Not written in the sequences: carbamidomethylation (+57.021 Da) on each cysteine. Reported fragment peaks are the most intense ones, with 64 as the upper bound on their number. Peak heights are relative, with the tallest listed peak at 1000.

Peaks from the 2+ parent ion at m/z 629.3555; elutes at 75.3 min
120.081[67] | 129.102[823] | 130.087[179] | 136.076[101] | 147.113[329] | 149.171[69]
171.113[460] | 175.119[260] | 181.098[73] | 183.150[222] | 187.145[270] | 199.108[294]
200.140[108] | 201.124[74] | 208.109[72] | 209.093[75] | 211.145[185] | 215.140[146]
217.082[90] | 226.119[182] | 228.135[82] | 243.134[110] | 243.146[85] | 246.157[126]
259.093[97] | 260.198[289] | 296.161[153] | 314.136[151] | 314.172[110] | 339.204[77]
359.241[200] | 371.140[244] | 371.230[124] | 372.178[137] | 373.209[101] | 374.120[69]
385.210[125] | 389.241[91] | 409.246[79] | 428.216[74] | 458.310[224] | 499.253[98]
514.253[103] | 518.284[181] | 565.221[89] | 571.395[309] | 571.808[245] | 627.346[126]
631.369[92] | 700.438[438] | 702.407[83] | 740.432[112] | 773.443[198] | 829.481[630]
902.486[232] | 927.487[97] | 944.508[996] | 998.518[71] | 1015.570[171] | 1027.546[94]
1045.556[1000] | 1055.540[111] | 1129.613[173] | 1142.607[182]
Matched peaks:
ion	m/z
y1 +K	147.113
y2 +L	260.198
y3 +E	389.241
y4 +E	518.284
y5 +I	631.369
y6 +A	702.407
y7 +A	773.443
y8 +E	902.486
y9 +I	1015.570
y10 +N	1129.613
b2 +KN	243.146
b6	627.346
b7 +I	740.432
b9 +EE	998.518
y1-H2O	129.102
y1-NH3	130.087
y3-H2O	371.230
b2-NH3	226.119
b3-NH3	339.204
internal IEA-H2O	296.161
internal IEA	314.172
internal IEE	372.178
internal IEAA	385.210
internal NIEA	428.216
Candidate: KNIEAAIEELK
Assignment confidence: 99%
Monoisotopic mass: 1256.6976 Da | Intensity explained: 33% | Cleavages seen: 10 of 10 | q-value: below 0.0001 | Order not fixed by the main ion series: none

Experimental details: Source species: Fusobacterium nucleatum subsp. nucleatum ATCC 23726. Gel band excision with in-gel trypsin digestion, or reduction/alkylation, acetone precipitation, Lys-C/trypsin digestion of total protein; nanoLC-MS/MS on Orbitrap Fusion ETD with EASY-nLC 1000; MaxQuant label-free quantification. Sample conditions: strain: ATCC 23726; material: cells; genome: NZ_CP028109.1. enzyme=trypsin. The fragmentation method was HCD, and the measurements were made on Orbitrap Fusion.